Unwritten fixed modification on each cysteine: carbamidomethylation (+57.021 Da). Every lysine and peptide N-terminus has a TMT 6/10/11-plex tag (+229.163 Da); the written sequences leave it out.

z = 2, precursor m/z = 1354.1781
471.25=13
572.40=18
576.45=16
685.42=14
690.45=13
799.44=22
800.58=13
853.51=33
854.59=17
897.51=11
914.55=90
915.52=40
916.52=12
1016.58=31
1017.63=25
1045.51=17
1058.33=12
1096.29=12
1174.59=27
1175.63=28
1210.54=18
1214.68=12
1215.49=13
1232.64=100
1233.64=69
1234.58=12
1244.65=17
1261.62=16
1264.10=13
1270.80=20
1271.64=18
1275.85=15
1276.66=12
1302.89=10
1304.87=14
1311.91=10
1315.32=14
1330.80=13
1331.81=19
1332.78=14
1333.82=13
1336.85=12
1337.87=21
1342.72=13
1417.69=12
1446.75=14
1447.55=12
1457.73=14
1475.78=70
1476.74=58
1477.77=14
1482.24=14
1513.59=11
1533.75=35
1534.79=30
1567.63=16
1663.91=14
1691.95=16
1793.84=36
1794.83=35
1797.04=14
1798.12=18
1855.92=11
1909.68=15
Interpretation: QITLNDMESVDSEYYNSLK
Confidence in the match: 99%
PTMs: only the fixed ones
Formula: C112[13C]8H189N25[15N]2O41S
Calculated monoisotopic mass: 2706.3464 Da
Share of listed intensity explained: 68%
Cleavages seen: 14 of 18
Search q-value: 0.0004
Protein: E3 ubiquitin-protein ligase NEDD4-like (NEDD4L, Q96PU5)
Protein positions: 743-761
Organism: Homo sapiens
Neutral mass: 2706.342 Da
Order taken from the database: V10-D11, S12-E13, S17-K19
Annotation:
471.25=13 b2
572.40=18 b3
576.45=16 y3
685.42=14 b4
690.45=13 y4
799.44=22 b5
800.58=13 b5 isotope
853.51=33 y5
854.59=17 y5 isotope
897.51=11 b6-NH3
914.55=90 b6
915.52=40 b6 isotope
916.52=12 ?
1016.58=31 y6
1017.63=25 y6 isotope
1045.51=17 b7
1058.33=12 ?
1096.29=12 ?
1174.59=27 b8
1175.63=28 y18++
1210.54=18 ?
1214.68=12 y8-H2O
1215.49=13 ?
1232.64=100 y8
1233.64=69 y8 isotope
1234.58=12 ?
1244.65=17 b9-NH3
1261.62=16 b9
1264.10=13 ?
1270.80=20 ?
1271.64=18 ?
1275.85=15 ?
1276.66=12 ?
1302.89=10 ?
1304.87=14 ?
1311.91=10 ?
1315.32=14 ?
1330.80=13 ?
1331.81=19 ?
1332.78=14 ?
1333.82=13 ?
1336.85=12 ?
1337.87=21 ?
1342.72=13 b10-H2O
1417.69=12 ?
1446.75=14 y10
1447.55=12 ?
1457.73=14 b11-H2O
1475.78=70 b11
1476.74=58 b11 isotope
1477.77=14 ?
1482.24=14 ?
1513.59=11 ?
1533.75=35 y11
1534.79=30 y11 isotope
1567.63=16 ?
1663.91=14 ?
1691.95=16 b13
1793.84=36 y13
1794.83=35 y13 isotope
1797.04=14 ?
1798.12=18 ?
1855.92=11 ?
1909.68=15 ?

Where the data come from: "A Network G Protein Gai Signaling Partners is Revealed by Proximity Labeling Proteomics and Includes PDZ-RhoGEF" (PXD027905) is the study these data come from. The sample under study is from Homo sapiens. Reduction with DTT, chloroacetamide alkylation, trypsin digestion, C18 desalting, TMT10plex labeling, pooled, high-pH reversed-phase fractionation into 8 fractions; nano-LC C18 50 cm, Orbitrap Fusion, multinotch SPS-MS3 quantitation. The proteins had been digested by trypsin. Instrument and fragmentation method: Orbitrap Fusion, CID. The fragment scans are low resolution (about ±0.5 m/z).